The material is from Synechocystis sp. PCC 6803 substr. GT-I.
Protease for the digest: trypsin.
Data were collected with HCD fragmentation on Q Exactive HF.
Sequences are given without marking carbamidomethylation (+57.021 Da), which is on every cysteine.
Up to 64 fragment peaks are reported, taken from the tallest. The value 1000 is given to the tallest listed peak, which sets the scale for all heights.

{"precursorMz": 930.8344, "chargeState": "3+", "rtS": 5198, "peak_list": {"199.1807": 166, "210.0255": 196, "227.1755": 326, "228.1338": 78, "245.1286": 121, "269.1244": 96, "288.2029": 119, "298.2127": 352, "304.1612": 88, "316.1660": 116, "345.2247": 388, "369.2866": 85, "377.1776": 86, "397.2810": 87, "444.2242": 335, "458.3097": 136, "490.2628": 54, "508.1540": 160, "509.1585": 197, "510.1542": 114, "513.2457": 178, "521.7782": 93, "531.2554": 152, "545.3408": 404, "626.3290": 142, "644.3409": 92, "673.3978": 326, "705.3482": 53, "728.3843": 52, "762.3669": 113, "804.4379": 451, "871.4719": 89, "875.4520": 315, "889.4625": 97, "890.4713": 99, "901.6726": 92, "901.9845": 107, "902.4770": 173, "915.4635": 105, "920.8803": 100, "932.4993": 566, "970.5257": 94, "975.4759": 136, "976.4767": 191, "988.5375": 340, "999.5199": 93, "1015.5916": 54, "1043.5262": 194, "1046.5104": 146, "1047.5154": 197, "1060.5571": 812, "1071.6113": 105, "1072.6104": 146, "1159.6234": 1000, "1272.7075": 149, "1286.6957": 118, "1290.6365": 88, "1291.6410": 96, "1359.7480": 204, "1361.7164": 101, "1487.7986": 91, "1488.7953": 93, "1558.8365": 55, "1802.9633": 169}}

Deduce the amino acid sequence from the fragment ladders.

Charge 3+ and m/z 930.8344 put the neutral mass of the precursor at 2789.481 Da.

From a start of water plus a proton (19.018), the y ions read from the C-terminal end:
y2 288.2029: +269.1851 = a gap that could be L/I + R
y3 345.2247: +57.0218 = G
y4 458.3097: +113.0850 = L/I
y5 545.3408: +87.0311 = S
y6 673.3978: +128.0570 = Q
y7 804.4379: +131.0401 = M
y8 932.4993: +128.0614 = Q
y9 1060.5571: +128.0578 = Q
y10 1159.6234: +99.0663 = V
y11 1272.7075: +113.0841 = L/I
y12 1359.7480: +87.0405 = S
y13 1487.7986: +128.0506 = Q
y14 1558.8365: +71.0379 = A
y16 1802.9633: +244.1268 = a gap that could be F + P, or L/I + M
Step from the final y ion to the whole peptide (MH+): 987.53 = a gap that this step does not resolve

b series | from N-terminus | start H+ (1.007):
b2 227.1755: +226.1682 = a gap consistent with L/I + L/I
b3 298.2127: +71.0372 = A
b4 397.2810: +99.0683 = V
b(n) 728.3843: +331.1033 = a gap that this step does not resolve
b(n) 875.4520: +147.0677 = F
b(n) 988.5375: +113.0855 = L/I

What the steps support is {226.1682}AV{331.1033}FL{244.1268}AQSLVQQMQSLG{269.1851}; they leave the rest open. L is written for L/I.

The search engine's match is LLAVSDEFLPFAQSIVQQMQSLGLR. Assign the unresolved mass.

- LL: calculated 226.168, observed 226.1682
- SDE: calculated 331.102, observed 331.1033
- PF: calculated 244.121, observed 244.1268
- LR: calculated 269.185, observed 269.1851
The whole peptide comes to 2789.479 Da, against 2789.481 measured.

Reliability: confident, 99%
Matched peaks:
  1159.6234 y10
  1060.5571 y9
  932.4993 y8
  804.4379 y7
  545.3408 y5
  345.2247 y3
  298.2127 b3
  988.5375 b9
  444.2242 int. PFAQ
  673.3978 y6
  227.1755 b2
  875.4520 b8
  1359.7480 y12
  1043.5262 y9-NH3
  1802.9633 y16
  199.1807 a2
  531.2554 int. PFAQS
  1272.7075 y11
  458.3097 y4
  245.1286 int. PF
  288.2029 y2
  316.1660 int. PFA
  901.9845 y16(2+)
  915.4635 y8-NH3
  970.5257 b9-H2O
  1488.7953 y13 isotope
  521.7782 y9-H2O(2+)
  644.3409 int. PFAQSI
  1487.7986 y13
  397.2810 b4
  369.2866 a4
  228.1338 int. VQ
  1558.8365 y14
  728.3843 b7